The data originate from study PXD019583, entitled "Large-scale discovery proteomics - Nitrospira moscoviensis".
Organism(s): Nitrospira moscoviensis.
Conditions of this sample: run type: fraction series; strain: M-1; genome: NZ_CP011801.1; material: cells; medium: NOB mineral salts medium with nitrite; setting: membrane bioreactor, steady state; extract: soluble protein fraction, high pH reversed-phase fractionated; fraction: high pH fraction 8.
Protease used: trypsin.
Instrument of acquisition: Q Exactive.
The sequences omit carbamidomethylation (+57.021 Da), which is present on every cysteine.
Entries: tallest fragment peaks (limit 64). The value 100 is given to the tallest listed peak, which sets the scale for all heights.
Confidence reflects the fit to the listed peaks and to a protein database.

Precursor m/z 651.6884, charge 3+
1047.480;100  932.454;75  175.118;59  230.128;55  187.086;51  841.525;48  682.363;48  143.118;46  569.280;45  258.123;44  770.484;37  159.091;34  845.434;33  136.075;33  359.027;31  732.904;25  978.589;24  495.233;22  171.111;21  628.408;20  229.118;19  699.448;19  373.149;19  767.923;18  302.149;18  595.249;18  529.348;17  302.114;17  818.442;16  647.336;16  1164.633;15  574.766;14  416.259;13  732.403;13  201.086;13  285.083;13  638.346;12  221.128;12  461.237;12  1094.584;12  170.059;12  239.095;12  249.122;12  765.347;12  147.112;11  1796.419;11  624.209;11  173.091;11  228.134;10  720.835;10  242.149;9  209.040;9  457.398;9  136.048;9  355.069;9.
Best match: GLFTAVAEADHAAAVLAAVR
Match confidence: 99%
Molecular formula: C87H141N25O26; Calculated monoisotopic mass: 1952.0480 Da; Precursor mass error: -2.3 ppm; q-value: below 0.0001; Protein match: Transcriptional regulator, LuxR family (NITMOv2_0507, A0A0K2G7L7); Organism: Nitrospira moscoviensis; Precursor neutral mass: 1952.043 Da; Residues the ladder does not order: G1-L2, V6-E8, A9-D10, A17-V19
Annotation:
ion	m/z
a2	143.118
b2	171.111
y1	175.118
int. AVA	242.149
y4	416.259
y5	529.348
y6	628.408
y13-H2O^2	638.346
y7	699.448
y15^2	732.403
y16^2	767.923
y8	770.484
y17^2	818.442
y9	841.525
y10	978.589
y12	1164.633